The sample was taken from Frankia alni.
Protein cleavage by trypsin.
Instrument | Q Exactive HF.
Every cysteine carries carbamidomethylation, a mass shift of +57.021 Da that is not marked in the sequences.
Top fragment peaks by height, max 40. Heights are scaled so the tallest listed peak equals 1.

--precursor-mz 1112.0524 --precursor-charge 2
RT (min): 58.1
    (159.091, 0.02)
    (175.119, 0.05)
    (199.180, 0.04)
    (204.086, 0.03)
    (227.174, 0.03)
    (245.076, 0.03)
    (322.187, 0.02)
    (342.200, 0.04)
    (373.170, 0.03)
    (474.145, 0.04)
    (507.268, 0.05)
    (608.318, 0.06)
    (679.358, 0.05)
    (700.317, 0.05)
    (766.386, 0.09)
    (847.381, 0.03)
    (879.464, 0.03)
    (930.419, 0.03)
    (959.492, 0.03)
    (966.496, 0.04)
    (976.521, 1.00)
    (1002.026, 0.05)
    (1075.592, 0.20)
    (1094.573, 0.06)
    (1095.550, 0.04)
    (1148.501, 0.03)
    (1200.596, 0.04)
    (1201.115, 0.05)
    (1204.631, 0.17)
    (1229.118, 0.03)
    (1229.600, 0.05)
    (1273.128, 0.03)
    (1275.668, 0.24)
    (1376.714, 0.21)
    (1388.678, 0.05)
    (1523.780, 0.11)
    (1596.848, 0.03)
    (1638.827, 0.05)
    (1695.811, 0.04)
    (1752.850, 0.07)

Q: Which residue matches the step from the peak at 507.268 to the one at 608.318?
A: Measured gap 101.050 versus residue mass 101.048: a match to threonine (T).

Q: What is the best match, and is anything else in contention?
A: LLDEGGDFTAEVPLSATGQFR
Est. probability: 99%

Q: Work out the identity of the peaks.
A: y1 175.119; a2 199.180; b2 227.174; internal-DE 245.076; y2 322.187; b3 342.200; y4 507.268; y5 608.318; y6 679.358; b7 700.317; y7 766.386; b8 847.381; y8 879.464; b9-H2O 930.419; y9-NH3 959.492; y9 976.521; y10 1075.592; b11 1148.501; y11 1204.631; y12 1275.668; y13 1376.714; y14 1523.780; y15 1638.827; y16 1695.811; y17 1752.850